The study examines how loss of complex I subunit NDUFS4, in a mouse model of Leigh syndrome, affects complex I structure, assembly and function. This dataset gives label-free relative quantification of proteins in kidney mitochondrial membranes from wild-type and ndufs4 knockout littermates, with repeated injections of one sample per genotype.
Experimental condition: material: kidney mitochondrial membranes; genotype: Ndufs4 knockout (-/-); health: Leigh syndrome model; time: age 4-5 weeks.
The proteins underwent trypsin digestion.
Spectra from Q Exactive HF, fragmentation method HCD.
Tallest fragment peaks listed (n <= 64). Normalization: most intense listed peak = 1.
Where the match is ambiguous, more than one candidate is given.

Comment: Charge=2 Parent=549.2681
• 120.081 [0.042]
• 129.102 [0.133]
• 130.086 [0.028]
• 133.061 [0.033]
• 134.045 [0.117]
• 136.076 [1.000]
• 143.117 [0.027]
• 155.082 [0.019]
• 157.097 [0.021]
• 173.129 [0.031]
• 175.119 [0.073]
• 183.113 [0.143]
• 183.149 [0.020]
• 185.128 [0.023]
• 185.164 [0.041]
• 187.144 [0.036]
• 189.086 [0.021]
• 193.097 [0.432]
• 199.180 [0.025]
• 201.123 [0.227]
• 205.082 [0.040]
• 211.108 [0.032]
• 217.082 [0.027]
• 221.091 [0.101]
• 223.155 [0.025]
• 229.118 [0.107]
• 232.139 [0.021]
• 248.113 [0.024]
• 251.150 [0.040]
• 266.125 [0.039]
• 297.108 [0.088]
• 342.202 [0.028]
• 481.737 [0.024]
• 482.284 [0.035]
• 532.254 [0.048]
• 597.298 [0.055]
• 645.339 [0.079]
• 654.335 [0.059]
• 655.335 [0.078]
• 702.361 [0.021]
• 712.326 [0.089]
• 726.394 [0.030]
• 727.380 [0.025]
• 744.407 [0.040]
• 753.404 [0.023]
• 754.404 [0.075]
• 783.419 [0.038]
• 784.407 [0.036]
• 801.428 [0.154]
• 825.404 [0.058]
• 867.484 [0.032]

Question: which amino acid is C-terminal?
Aspartate, i.e. D.

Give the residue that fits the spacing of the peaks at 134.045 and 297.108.
Gap of 163.063 observed, consistent with residue mass 163.063 for tyrosine (Y).

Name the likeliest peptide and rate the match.
KGMNTLVGYD (99%)

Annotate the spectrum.
129.10  int. VG-CO
134.05  y1
136.08  Imm-Y
157.10  int. VG
193.10  int. GY-CO
221.09  int. GY
297.11  y2
532.25  b5
645.34  b6
726.39  b7-H2O
727.38  b7-NH3
744.41  b7
783.42  b8-H2O
784.41  b8-NH3
801.43  b8

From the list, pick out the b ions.
b5, b6, b7 and b8.